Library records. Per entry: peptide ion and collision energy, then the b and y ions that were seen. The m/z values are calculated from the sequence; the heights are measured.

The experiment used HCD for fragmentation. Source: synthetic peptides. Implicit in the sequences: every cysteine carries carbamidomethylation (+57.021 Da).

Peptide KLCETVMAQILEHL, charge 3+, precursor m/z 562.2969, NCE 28
132.102(6) (y1)
242.186(1) (b2)
256.147(2) (y4(2+))
269.161(29) (y2)
312.689(8) (y5(2+))
316.657(3) (b5(2+))
366.191(5) (b6(2+))
376.719(9) (y6(2+))
398.203(24) (y3)
402.217(2) (b3)
412.237(7) (y7(2+))
431.712(10) (b7(2+))
467.230(21) (b8(2+))
477.758(10) (y8(2+))
511.287(67) (y4)
531.260(11) (b4)
587.802(5) (b10(2+))
624.372(66) (y5)
632.307(25) (b5)
722.352(3) (y12(2+))
731.376(100) (b6)
752.430(30) (y6)
777.394(4) (b13(2+))
823.467(37) (y7)
862.416(49) (b7)
933.453(18) (b8)
954.508(15) (y8)
1061.512(23) (b9)
1174.596(2) (b10)

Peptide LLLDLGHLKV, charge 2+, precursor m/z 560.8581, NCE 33
118.086(2) (y1)
227.175(65) (b2)
246.181(10) (y2)
333.719(3) (y6(2+))
340.259(2) (b3)
359.265(7) (y3)
391.232(2) (y7(2+))
447.774(12) (y8(2+))
455.286(6) (b4)
496.324(6) (y4)
504.316(8) (y9(2+))
553.346(16) (y5)
666.430(33) (y6)
762.451(10) (b7)
781.457(50) (y7)
875.535(3) (b8)
894.541(100) (y8)
1007.625(18) (y9)

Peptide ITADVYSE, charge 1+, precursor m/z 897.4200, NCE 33
148.060(5) (y1)
215.139(47) (b2)
235.092(19) (y2)
286.176(5) (b3)
398.156(12) (y3)
401.203(100) (b4)
500.271(23) (b5)
663.335(4) (b6)

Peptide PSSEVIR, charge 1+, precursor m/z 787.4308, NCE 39
175.119(100) (y1)
288.203(16) (y2)
387.271(4) (y3)
401.167(41) (b4)
500.235(8) (b5)

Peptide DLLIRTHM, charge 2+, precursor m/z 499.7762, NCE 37
150.058(9) (y1)
229.118(44) (b2)
287.117(16) (y2)
329.179(4) (y5(2+))
342.202(6) (b3)
385.721(16) (y6(2+))
388.165(7) (y3)
442.263(3) (y7(2+))
544.266(25) (y4)
611.388(9) (b5)
657.350(76) (y5)
712.435(9) (b6)
770.434(100) (y6)
849.494(7) (b7)

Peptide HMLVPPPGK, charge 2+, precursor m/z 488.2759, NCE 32
147.113(10) (y1)
204.134(6) (y2)
269.107(44) (b2)
289.660(18) (b5(2+))
301.187(33) (y3)
338.186(3) (b6(2+))
382.191(19) (b3)
398.240(38) (y4)
481.259(61) (b4)
495.293(100) (y5)
578.312(10) (b5)
594.361(7) (y6)
675.365(3) (b6)
707.445(7) (y7)
829.439(1) (b8)
838.486(6) (y8)

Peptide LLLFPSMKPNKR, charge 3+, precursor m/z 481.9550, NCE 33
175.119(7) (y1)
227.175(25) (b2)
340.259(3) (b3)
387.226(2) (y6(2+))
430.742(9) (y7(2+))
479.269(100) (y8(2+))
514.310(20) (y4)
552.803(27) (y9(2+))
609.345(14) (y10(2+))
642.405(6) (y5)
665.887(6) (y11(2+))
773.445(5) (y6)
860.477(8) (y7)
957.530(20) (y8)

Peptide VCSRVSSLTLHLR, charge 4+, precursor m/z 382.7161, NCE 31
175.119(32) (y1)
213.135(39) (y3(2+))
252.123(2) (b4(2+))
260.106(4) (b2)
269.677(16) (y4(2+))
288.203(38) (y2)
320.200(14) (y5(2+))
376.742(4) (y6(2+))
420.259(2) (y7(2+))
423.586(16) (y11(3+))
425.262(100) (y3)
476.930(26) (y12(3+))
503.239(4) (b4)
538.346(66) (y4)
634.875(5) (y11(2+))
639.394(74) (y5)
752.478(6) (y6)
776.372(2) (b7)
839.510(3) (y7)
889.456(2) (b8)
926.542(3) (y8)

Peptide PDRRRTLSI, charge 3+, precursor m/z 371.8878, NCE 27
132.102(39) (y1)
213.087(22) (b2)
219.134(22) (y2)
341.199(9) (b5(2+))
373.238(9) (y6(2+))
448.265(13) (b7(2+))
451.288(30) (y7(2+))
491.781(100) (b8(2+))
508.802(4) (y8(2+))

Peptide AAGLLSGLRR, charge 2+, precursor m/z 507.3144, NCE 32
143.081(33) (b2)
175.119(100) (y1)
200.103(81) (b3)
294.682(10) (y5(2+))
313.187(59) (b4)
331.220(5) (y2)
351.224(20) (y6(2+))
407.767(23) (y7(2+))
420.259(4) (b9(2+))
426.271(10) (b5)
436.277(68) (y8(2+))
444.304(3) (y3)
471.796(49) (y9(2+))
501.326(25) (y4)
513.303(3) (b6)
588.358(60) (y5)
701.442(41) (y6)
814.526(3) (y7)
839.510(37) (b9)
871.547(8) (y8)
942.584(1) (y9)

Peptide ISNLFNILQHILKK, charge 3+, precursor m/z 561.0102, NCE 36
147.113(57) (y1)
201.123(66) (b2)
275.208(41) (y2)
315.166(72) (b3)
388.292(49) (y3)
501.376(15) (y4)
553.856(22) (y9(2+))
627.390(52) (y10(2+))
638.435(52) (y5)
740.954(15) (y12(2+))
766.493(17) (y6)
784.470(55) (y13(2+))
879.577(100) (y7)
992.661(20) (y8)
1106.704(82) (y9)
1253.773(54) (y10)

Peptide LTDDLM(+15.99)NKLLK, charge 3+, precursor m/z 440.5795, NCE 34
147.113(100) (y1)
187.144(57) (y3(2+))
215.139(22) (b2)
260.197(51) (y2)
373.281(25) (y3)
381.731(8) (y6(2+))
438.273(26) (y7(2+))
445.193(10) (b4)
474.229(1) (b8(2+))
495.786(25) (y8(2+))
501.376(12) (y4)
553.300(21) (y9(2+))
603.824(18) (y10(2+))
615.419(32) (y5)
762.454(30) (y6)
875.538(10) (y7)
947.450(9) (b8)
990.565(10) (y8)
1060.534(4) (b9)
1105.592(2) (y9)

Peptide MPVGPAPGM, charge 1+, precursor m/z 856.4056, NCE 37
150.058(1) (y1)
207.080(4) (y2)
229.101(7) (b2)
304.133(100) (y3)
328.169(17) (b3)
375.170(5) (y4)
385.190(10) (b4)
472.222(2) (y5)
482.243(2) (b5)
529.244(3) (y6)
553.280(4) (b6)
725.365(2) (y8)

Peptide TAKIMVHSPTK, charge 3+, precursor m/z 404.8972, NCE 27
147.113(50) (y1)
173.092(46) (b2)
248.160(12) (y2)
285.156(38) (y5(2+))
301.187(12) (b3)
334.690(6) (y6(2+))
345.213(52) (y3)
391.223(29) (b7(2+))
400.210(6) (y7(2+))
414.271(12) (b4)
432.245(88) (y4)
434.739(21) (b8(2+))
456.752(31) (y8(2+))
520.800(100) (y9(2+))
533.789(17) (b10(2+))
545.312(23) (b5)
556.318(35) (y10(2+))
569.304(50) (y5)
644.380(29) (b6)
668.373(27) (y6)
799.413(42) (y7)
912.497(31) (y8)